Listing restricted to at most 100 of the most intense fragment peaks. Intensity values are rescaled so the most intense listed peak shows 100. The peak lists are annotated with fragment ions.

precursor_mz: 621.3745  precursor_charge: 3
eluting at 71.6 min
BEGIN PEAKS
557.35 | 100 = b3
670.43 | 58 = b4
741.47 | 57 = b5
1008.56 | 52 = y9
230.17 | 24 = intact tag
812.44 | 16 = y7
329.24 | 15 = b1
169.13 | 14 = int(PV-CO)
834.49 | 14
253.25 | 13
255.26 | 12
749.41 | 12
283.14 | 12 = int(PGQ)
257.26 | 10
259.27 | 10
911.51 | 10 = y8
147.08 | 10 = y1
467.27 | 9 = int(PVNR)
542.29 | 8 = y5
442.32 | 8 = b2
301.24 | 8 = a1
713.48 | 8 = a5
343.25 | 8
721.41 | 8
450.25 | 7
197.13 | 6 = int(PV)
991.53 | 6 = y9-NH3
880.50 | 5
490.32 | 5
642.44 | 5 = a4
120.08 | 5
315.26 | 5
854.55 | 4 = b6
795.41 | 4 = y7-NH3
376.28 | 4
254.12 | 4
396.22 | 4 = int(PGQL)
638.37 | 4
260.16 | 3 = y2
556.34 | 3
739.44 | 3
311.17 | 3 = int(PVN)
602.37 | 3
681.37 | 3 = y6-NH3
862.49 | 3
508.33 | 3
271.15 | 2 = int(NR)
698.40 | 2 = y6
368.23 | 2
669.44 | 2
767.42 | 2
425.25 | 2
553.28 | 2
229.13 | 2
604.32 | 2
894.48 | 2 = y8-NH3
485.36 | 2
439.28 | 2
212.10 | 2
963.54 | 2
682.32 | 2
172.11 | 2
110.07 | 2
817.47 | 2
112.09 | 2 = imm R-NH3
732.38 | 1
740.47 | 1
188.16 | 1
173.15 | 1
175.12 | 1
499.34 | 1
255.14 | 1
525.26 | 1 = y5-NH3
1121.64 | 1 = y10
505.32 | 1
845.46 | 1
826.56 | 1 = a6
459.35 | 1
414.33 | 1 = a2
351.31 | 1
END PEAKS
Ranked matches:
- [+229.1629]-VLDLAIPVNRPGQLQ, weak, 50%
- [+229.1629]-VLDLAIPVNRPGQIQ, weak, 50%
Precursor neutral mass: 1861.102 Da

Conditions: The sample was taken from Lathyrus oleraceus subsp. oleraceus. Sample conditions: material: seed protein isolate. The digest was prepared with trypsin. Acquired on Q Exactive.